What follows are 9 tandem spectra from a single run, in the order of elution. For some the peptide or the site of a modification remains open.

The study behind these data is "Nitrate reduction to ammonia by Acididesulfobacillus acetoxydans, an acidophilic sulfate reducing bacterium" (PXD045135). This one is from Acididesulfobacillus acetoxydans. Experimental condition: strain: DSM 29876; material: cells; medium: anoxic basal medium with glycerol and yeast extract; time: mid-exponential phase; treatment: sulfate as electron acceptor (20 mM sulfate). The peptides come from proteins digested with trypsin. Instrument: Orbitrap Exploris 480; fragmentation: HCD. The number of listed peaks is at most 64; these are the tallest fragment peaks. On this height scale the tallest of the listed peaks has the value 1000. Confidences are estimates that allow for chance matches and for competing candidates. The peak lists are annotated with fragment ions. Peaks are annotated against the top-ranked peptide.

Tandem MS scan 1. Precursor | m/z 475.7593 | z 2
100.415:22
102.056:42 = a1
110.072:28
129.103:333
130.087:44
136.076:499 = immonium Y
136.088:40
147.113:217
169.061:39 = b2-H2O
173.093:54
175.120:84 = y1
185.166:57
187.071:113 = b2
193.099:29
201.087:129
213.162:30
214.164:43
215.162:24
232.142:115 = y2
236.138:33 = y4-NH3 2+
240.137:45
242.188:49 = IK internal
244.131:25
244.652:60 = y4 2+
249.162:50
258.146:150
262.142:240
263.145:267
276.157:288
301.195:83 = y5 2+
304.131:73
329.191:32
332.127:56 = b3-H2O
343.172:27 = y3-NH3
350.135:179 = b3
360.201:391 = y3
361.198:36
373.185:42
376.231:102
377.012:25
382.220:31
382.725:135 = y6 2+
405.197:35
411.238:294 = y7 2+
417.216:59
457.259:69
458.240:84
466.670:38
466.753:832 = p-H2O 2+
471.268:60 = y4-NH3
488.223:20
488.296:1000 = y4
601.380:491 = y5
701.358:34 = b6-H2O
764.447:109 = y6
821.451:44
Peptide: EGYIKQGR
Probability correct: 0.99
Species: Acididesulfobacillus acetoxydans

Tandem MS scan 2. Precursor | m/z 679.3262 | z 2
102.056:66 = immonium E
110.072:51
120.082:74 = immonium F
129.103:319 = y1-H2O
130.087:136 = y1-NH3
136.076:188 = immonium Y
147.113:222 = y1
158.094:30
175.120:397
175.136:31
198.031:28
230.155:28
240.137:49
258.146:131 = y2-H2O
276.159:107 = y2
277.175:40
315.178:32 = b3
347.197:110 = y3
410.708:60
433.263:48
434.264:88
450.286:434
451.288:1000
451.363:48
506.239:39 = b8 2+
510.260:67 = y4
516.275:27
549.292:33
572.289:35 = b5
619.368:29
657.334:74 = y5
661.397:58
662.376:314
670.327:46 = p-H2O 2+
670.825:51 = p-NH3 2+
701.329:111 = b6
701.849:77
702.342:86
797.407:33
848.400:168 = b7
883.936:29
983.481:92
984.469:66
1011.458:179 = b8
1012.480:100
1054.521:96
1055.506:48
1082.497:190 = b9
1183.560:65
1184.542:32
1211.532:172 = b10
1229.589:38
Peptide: SAREQEFYAEK
Probability correct: 0.99
Species: Acididesulfobacillus acetoxydans

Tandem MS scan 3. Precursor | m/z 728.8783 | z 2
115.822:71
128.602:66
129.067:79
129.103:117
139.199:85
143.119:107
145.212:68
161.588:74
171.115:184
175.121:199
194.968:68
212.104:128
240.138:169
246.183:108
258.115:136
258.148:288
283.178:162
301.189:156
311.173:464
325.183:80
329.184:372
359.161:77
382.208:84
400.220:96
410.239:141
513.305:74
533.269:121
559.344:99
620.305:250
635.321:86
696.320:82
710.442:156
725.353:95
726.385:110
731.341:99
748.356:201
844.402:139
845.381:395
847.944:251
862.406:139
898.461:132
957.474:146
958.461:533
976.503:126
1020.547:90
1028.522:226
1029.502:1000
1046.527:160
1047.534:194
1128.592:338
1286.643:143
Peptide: no confident match

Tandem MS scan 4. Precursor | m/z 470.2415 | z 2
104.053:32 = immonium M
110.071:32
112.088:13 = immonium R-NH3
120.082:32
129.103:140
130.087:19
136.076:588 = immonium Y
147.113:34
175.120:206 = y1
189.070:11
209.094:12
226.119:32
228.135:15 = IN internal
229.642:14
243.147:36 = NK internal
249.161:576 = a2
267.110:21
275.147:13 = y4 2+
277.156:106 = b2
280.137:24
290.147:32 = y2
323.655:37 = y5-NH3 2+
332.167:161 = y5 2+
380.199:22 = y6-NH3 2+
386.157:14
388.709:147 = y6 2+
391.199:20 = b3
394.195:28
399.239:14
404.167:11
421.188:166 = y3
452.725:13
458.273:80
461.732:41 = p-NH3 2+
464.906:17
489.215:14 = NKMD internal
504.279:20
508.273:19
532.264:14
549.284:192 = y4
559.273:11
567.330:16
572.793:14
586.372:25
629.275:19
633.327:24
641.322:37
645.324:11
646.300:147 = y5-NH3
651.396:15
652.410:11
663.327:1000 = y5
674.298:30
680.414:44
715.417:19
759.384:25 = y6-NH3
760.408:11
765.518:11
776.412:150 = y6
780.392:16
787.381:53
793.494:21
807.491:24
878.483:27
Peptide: YINKMDR
Probability correct: 0.99
Species: Acididesulfobacillus acetoxydans

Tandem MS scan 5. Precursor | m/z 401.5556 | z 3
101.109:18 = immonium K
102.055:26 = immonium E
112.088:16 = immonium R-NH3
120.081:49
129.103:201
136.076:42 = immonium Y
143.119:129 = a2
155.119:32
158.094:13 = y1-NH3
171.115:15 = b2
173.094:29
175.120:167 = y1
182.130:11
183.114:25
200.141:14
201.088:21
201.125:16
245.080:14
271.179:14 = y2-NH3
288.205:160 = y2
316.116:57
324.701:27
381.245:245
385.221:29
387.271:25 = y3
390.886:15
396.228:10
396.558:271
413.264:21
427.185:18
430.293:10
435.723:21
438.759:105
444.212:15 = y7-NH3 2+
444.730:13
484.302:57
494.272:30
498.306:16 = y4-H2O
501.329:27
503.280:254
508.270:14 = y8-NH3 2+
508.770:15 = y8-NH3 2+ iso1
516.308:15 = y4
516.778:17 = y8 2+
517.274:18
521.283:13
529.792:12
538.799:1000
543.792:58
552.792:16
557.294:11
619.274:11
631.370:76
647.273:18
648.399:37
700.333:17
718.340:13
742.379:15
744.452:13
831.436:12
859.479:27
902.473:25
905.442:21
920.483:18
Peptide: GIKYE[-18.0106]NEVIR
Probability correct: 0.25
Runners-up: GIKYENE[-18.0106]VIR (confidence 0.20)
Positional isomers that this scan does not fully resolve.

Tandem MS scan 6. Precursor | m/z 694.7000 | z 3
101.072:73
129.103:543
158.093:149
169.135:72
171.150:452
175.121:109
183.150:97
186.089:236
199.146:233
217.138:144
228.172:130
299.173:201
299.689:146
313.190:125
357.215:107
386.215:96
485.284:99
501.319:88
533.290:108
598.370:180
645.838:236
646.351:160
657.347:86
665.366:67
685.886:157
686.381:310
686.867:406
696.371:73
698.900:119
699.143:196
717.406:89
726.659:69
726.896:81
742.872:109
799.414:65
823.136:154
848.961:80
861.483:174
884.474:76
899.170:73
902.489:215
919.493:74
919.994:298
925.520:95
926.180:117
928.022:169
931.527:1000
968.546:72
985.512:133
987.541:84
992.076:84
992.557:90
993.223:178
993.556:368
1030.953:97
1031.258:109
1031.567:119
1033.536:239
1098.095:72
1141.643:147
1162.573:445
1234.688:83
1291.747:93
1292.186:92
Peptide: not identified

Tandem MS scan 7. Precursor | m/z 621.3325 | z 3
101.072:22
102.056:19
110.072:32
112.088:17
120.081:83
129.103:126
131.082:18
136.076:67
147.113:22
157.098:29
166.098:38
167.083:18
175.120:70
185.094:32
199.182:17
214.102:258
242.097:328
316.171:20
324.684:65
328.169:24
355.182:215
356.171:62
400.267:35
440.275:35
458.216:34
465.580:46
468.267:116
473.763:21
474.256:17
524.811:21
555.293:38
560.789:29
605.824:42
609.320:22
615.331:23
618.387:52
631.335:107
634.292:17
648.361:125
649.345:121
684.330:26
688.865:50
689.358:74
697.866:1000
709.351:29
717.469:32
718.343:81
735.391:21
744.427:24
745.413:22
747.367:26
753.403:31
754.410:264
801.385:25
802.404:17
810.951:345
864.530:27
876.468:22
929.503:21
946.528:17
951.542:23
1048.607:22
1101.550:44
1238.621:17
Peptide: no confident match

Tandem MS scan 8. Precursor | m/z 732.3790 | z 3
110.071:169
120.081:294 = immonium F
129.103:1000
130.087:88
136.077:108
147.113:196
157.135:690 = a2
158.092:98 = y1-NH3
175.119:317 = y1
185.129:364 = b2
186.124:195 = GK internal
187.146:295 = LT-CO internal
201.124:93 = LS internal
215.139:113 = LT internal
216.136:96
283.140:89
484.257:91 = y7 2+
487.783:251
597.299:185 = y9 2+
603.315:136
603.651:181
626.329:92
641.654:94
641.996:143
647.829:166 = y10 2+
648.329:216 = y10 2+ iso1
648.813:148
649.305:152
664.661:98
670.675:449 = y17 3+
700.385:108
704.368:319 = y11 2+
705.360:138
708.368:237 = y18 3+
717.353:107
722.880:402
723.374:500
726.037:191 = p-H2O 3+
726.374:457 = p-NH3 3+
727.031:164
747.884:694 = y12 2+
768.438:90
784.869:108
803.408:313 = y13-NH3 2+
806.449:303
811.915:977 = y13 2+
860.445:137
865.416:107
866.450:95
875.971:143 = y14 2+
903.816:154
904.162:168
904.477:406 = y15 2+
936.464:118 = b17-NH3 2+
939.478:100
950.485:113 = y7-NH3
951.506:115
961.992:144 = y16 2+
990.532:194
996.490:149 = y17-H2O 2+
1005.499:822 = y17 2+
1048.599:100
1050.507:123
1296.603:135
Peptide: ALSDGKQSLTPENFRLMMR isolated at M+1
Probability correct: 0.99
Species: Acididesulfobacillus acetoxydans

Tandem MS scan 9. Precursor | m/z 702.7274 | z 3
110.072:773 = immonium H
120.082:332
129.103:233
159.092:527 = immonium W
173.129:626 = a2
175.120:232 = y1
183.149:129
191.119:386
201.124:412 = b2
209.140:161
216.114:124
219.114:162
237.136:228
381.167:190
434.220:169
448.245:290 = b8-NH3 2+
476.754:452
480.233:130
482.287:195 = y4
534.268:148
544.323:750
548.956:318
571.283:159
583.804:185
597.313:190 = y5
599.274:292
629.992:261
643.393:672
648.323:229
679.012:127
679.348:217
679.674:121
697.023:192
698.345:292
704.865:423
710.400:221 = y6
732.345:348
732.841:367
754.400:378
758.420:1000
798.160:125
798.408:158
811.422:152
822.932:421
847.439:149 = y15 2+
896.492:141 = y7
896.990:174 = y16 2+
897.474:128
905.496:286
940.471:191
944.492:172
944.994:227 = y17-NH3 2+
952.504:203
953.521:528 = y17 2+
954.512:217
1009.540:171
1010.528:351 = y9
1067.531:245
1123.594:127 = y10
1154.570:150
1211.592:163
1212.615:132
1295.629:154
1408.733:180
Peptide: TVLVEKNQALGGWLN[+0.9840]GLHR
Probability correct: 0.98
Species: Acididesulfobacillus acetoxydans